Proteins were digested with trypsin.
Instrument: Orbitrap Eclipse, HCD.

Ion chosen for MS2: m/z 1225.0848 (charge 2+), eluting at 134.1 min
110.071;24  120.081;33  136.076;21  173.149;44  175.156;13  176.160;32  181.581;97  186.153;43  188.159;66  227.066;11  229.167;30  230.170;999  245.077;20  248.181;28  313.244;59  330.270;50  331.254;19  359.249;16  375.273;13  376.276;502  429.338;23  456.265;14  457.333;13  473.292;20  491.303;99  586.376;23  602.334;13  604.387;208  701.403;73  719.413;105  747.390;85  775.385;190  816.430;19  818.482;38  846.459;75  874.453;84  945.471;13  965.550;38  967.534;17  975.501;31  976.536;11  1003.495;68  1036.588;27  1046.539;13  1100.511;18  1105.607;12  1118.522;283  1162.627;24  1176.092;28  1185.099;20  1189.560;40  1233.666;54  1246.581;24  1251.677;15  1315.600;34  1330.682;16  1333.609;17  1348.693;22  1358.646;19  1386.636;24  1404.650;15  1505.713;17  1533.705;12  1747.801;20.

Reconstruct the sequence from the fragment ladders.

With a charge of 2+, the precursor at m/z 1225.0848 amounts to 2448.155 Da as a neutral molecule.

The y ions, taken from the C-terminus, build up from water plus a proton (19.018):
y1 376.276: +357.258 = K(+229.16)
y2 491.303: +115.027 = D
y3 604.387: +113.084 = L/I
y4 719.413: +115.026 = D
y5 818.482: +99.069 = V
y6 965.550: +147.068 = F
y7 1036.588: +71.038 = A
MH+ - last y ion: 1412.57 = a gap that this step does not resolve

Reading from the N-terminal end, the b series starts at a proton (1.007):
b ion 775.385: +774.378 = a gap that this step does not resolve
b ion 874.453: +99.068 = V
b ion 1003.495: +129.042 = E
b ion 1118.522: +115.027 = D
b ion 1189.560: +71.038 = A
b ion 1246.581: +57.021 = G

The complement of y 1036.588 lies 167.00 from b 1246.581: S(+79.97)

So far the sequence reads <gap 774.378>VEDAGS(+79.97)AFVDLDK(+229.16), with masses in place of the unread parts. Each L may be isoleucine.

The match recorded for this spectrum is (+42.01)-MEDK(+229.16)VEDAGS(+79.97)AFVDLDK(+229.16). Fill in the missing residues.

774.378 = (+42.01)-MEDK(+229.16) (calculated 774.378)
Whole peptide: calculated 2448.154 Da, measured 2448.155.

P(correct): 99%
Annotated peaks:
- imm F, 120.08
- int. ED-H2O, 227.07
- whole tag, 230.17
- int. ED, 245.08
- y1-NH3, 359.25
- y1, 376.28
- int. K(+229.16)V-CO, 429.34
- int. K(+229.16)V, 457.33
- y2-H2O, 473.29
- y2, 491.30
- y3-H2O, 586.38
- int. EDK(+229.16), 602.33
- y3, 604.39
- y4-H2O, 701.40
- y4, 719.41
- a4, 747.39
- b4, 775.39
- y5, 818.48
- a5, 846.46
- b5, 874.45
- y6, 965.55
- y14-H3PO4++, 967.53
- a6, 975.50
- b6, 1003.50
- y7, 1036.59
- b7-H2O, 1100.51
- y8-H3PO4, 1105.61
- b7, 1118.52
- y9-H3PO4, 1162.63
- precursor-H3PO4++, 1176.09
- b8, 1189.56
- y10-H3PO4, 1233.67
- b9, 1246.58
- b10-H3PO4, 1315.60
- y11-H3PO4, 1348.69
- b11-H3PO4, 1386.64
- b12-H3PO4, 1533.71
- b14-H3PO4, 1747.80